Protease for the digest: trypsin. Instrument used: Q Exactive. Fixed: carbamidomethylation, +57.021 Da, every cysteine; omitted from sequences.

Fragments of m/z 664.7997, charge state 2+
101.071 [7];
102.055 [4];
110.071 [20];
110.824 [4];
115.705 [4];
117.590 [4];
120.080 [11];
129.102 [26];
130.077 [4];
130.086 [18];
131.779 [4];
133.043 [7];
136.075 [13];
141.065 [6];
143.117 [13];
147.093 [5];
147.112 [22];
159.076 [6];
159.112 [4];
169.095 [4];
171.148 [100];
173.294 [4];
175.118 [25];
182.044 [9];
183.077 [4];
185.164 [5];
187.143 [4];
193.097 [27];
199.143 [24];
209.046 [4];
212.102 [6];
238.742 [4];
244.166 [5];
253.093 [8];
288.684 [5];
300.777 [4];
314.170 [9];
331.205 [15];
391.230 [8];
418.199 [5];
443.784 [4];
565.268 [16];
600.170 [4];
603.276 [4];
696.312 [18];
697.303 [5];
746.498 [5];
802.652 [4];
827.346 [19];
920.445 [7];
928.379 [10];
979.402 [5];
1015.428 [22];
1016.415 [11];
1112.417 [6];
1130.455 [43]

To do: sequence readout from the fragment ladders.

Precursor neutral mass is 1327.585 Da (m/z 664.7997, charge state 2+).

y ladder, read from the C-terminal end, beginning with water plus a proton (19.018):
y1 175.118: +156.100 = R
y3 418.199: +243.081 = maybe D + Q, or E + N, or G + W; order not shown
y4 565.268: +147.069 = F
y5 696.312: +131.044 = M
y6 827.346: +131.034 = M
y7 928.379: +101.033 = T
y8 1015.428: +87.049 = S
y9 1130.455: +115.027 = D
Subtracting the last y ion from MH+: 198.14 = maybe V + V

b ladder, read from the N-terminal end, beginning with a proton (1.007):
b2 199.143: +198.136 = maybe V + V
b3 314.170: +115.027 = D

From these steps alone: [gap 198.136]DSTMMF[gap 243.081]R.

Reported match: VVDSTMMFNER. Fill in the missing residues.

VV weighs 198.137, for the gap of 198.136.
NE weighs 243.086, for the gap of 243.081.
Total: 1327.590 Da calculated, 1327.585 Da from the precursor.

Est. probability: 99%
Assigned peaks: 175.12 = y1; 418.20 = y3; 565.27 = y4; 696.31 = y5; 827.35 = y6; 928.38 = y7; 1015.43 = y8; 1130.46 = y9; 199.14 = b2; 314.17 = b3; 171.15 = a2; 102.06 = immonium E; 120.08 = immonium F